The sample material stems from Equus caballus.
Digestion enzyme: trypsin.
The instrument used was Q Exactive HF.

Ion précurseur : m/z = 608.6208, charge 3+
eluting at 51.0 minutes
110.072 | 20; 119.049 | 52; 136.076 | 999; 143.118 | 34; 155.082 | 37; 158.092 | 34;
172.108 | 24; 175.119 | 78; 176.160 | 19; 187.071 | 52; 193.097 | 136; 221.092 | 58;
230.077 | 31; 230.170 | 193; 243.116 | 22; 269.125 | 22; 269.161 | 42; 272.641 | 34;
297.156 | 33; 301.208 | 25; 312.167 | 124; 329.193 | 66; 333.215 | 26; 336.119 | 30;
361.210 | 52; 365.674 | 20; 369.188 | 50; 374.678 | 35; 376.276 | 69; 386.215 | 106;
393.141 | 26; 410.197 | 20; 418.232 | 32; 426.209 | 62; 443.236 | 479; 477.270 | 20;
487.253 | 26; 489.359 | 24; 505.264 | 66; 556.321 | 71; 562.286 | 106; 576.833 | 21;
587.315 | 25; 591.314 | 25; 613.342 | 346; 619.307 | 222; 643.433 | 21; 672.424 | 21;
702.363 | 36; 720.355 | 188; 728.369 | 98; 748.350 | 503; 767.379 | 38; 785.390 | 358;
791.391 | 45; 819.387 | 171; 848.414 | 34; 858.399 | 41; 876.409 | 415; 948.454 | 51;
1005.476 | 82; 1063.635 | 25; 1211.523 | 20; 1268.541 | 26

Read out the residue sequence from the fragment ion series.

For the precursor at m/z 608.6208 in charge state 3+, the neutral mass is 1822.841 Da.

y-ion series, C-terminus onward, starting at 19.018 (water plus a proton):
y1 175.119: +156.101 = R
y3 329.193: +154.074 = a gap that may be G + P (this step gives no order)
y4 386.215: +57.022 = G
y5 443.236: +57.021 = G
y6 556.321: +113.085 = L/I
y7 613.342: +57.021 = G
y8 728.369: +115.027 = D
y9 785.390: +57.021 = G
y10 948.454: +163.064 = Y
y11 1005.476: +57.022 = G
Remaining mass between the last y ion and MH+: 818.37 = a gap, not read here

b ladder, read from the N-terminal end, beginning with a proton (1.007):
b1 361.210: +360.203 = M with the terminal +229.16
b2 418.232: +57.022 = G
b3 505.264: +87.032 = S
b4 562.286: +57.022 = G
b5 619.307: +57.021 = G
b6 748.350: +129.043 = E
b7 819.387: +71.037 = A
b8 876.409: +57.022 = G
b(n) 1211.523: +335.114 = a gap, not read here
b(n) 1268.541: +57.018 = G

These singly charged ions give only part of the sequence: [TMT6plex]-MGSGGEAGYGDGLGG[154.074 Da]R. Mass does not tell L from I, so L stands for either.

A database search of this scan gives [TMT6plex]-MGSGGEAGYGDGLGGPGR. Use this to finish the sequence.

- PG: calculated 154.074, observed 154.074
Total: 1822.847 Da calculated, 1822.841 Da from the precursor.

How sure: 0.99
Fragment matches: Imm-Y = 136.076, b6 = 748.350, y5 = 443.236, b8 = 876.409, y9 = 785.390, y7 = 613.342, b5 = 619.307, cleaved tag = 230.170, a6 = 720.355, b7 = 819.387, int(GY-CO) = 193.097, y3-NH3 = 312.167, b4 = 562.286, y4 = 386.215, y8 = 728.369, y11 = 1005.476, y1 = 175.119, y6 = 556.321, y3 = 329.193, b3 = 505.264, y5-NH3 = 426.209, int(GY) = 221.092, int(GE) = 187.071, b1 = 361.210, y10 = 948.454, y4-NH3 = 369.188, a7 = 791.391, b8-H2O = 858.399, y9-H2O = 767.379, int(GP) = 155.082, a8 = 848.414, y1-NH3 = 158.092, b2 = 418.232, int(GDG) = 230.077, int(YGD) = 336.119, a1 = 333.215, int(GYGD) = 393.141, b3-H2O = 487.253, b12 = 1268.541, a5 = 591.314, int(GGPG) = 269.125, b11 = 1211.523, a3 = 477.270